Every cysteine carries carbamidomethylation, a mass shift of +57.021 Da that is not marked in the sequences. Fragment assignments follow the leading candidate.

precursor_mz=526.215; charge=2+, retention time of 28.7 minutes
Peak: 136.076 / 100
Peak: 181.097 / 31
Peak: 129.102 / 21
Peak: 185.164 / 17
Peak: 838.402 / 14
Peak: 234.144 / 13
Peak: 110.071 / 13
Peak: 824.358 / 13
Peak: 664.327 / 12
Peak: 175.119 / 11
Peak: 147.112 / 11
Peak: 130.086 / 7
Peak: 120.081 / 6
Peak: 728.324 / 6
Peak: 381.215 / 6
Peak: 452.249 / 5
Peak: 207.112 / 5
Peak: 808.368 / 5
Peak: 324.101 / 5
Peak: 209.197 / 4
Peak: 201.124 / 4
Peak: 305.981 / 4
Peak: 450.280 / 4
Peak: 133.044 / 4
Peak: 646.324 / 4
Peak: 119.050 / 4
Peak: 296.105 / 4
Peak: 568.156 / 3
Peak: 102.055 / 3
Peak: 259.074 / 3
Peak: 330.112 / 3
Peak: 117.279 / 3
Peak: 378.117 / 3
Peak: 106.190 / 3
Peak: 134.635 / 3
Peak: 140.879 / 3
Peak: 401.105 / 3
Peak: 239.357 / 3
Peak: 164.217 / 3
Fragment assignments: 147.112 y1 +K; 234.144 y2 +S; 381.215 y3 +F; 452.249 y4 +A; 728.324 y6 +EM[Oxidation]; 324.101 b2 +YC; 129.102 y1-H2O; 130.086 y1-NH3; 664.327 y6-CH4SO; 824.358 y7-CH4SO; 296.105 a2; 102.055 imm E; 120.081 imm F; 133.044 imm C(cam); 136.076 imm Y
Peptide call: YCEM[Oxidation]AFSK, probability 99%
Modified residues: oxidation on M4
Formula: C45H66N10O15S2
Protein match: Low-density lipoprotein receptor-related protein 2 (LRP2, P98164)
Protein positions: 4409-4416
Protein's organism: Homo sapiens
Order taken from the database: Y1-C2, E3-M4

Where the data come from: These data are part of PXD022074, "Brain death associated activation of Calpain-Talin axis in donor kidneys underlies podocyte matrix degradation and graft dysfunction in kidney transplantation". The specimen is from Homo sapiens. Conditions of this sample: run type: fraction series; material: kidney cortex biopsy, pooled; fraction: gel slice 04. The protease used was trypsin. Data were collected on Q Exactive HF.